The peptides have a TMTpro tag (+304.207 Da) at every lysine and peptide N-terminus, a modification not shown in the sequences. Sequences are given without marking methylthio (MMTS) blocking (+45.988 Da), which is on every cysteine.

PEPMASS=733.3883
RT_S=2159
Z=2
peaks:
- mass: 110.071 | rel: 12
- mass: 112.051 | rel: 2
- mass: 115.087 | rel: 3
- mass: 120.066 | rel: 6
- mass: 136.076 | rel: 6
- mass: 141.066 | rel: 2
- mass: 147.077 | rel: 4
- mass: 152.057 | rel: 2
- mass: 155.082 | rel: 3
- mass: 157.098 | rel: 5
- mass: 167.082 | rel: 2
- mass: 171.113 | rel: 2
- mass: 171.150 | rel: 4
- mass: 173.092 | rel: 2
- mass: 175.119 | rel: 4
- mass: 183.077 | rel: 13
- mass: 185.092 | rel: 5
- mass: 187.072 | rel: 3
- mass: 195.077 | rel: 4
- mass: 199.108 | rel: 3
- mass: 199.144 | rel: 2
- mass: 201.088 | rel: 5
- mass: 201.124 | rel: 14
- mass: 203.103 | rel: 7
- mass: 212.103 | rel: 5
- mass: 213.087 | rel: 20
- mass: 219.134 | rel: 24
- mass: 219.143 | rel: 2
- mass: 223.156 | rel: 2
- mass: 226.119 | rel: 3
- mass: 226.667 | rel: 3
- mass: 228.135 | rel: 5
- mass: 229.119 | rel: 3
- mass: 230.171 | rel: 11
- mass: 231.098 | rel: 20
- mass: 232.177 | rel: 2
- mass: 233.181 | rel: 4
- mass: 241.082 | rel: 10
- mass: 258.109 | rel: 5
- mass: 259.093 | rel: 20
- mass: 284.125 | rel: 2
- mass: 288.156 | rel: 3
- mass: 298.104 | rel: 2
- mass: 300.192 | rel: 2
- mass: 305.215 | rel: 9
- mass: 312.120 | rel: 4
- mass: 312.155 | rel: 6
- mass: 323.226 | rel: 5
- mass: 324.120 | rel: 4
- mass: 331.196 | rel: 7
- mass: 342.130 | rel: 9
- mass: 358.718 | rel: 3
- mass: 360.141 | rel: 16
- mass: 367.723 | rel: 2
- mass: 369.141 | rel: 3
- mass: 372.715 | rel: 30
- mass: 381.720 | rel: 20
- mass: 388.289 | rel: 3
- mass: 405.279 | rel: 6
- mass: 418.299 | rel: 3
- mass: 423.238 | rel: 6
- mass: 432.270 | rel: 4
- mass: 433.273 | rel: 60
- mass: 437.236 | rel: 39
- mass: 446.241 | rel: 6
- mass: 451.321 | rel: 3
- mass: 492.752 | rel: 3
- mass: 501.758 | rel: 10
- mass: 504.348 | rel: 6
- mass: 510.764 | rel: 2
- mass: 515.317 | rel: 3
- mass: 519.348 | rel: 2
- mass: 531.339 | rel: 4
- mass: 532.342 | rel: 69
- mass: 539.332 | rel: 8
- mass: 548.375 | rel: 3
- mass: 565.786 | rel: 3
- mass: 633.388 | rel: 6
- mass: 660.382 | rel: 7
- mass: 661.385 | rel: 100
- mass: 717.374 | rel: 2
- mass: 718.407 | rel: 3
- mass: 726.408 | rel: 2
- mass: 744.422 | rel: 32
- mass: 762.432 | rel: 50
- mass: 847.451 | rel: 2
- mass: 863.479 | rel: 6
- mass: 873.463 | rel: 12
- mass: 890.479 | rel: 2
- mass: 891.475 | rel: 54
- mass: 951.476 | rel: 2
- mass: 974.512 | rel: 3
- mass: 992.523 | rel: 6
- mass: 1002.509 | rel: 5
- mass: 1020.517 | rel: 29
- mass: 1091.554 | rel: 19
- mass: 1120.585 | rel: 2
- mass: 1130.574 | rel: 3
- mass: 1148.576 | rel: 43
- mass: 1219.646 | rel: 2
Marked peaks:
* 120.066 = y1
* 157.098 = int(GV)
* 171.150 = int(VV-CO)
* 173.092 = int(EA-CO)
* 183.077 = int(EA-H2O)
* 199.144 = int(VV)
* 201.088 = int(EA)
* 201.124 = y2-H2O
* 203.103 = int(ET-CO)
* 213.087 = int(ET-H2O)
* 219.134 = y2
* 228.135 = int(AGV)
* 229.119 = int(VE)
* 231.098 = int(ET)
* 241.082 = int(EE-H2O)
* 258.109 = int(EAG)
* 259.093 = int(EE)
* 300.192 = y3-H2O
* 305.215 = cleaved tag
* 342.130 = int(ETE-H2O)
* 360.141 = int(ETE)
* 405.279 = a1
* 433.273 = b1
* 504.348 = a2
* 515.317 = b2-NH3
* 532.342 = b2
* 633.388 = a3
* 661.385 = b3
* 744.422 = b4-H2O
* 762.432 = b4
* 863.479 = a5
* 873.463 = b5-H2O
* 891.475 = b5
* 992.523 = a6
* 1002.509 = b6-H2O
* 1020.517 = b6
* 1091.554 = b7
* 1120.585 = a8
* 1130.574 = b8-H2O
* 1148.576 = b8
Suggested sequence: QVETEEAGVVT (almost certain)
Modified residues: only the fixed ones
Elemental formula: C56[13C]7H105N13[15N]2O24
Precursor error: -0.8 ppm
Matched intensity: 70%
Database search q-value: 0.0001
Precursor neutral mass: 1464.762 Da

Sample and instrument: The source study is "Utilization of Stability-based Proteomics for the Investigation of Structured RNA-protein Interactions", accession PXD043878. Species: Homo sapiens. Experimental condition: strain: LNCaP; material: nuclear lysate. The proteins were cleaved with trypsin. Precursors were fragmented using HCD; instrument: Orbitrap Exploris 480.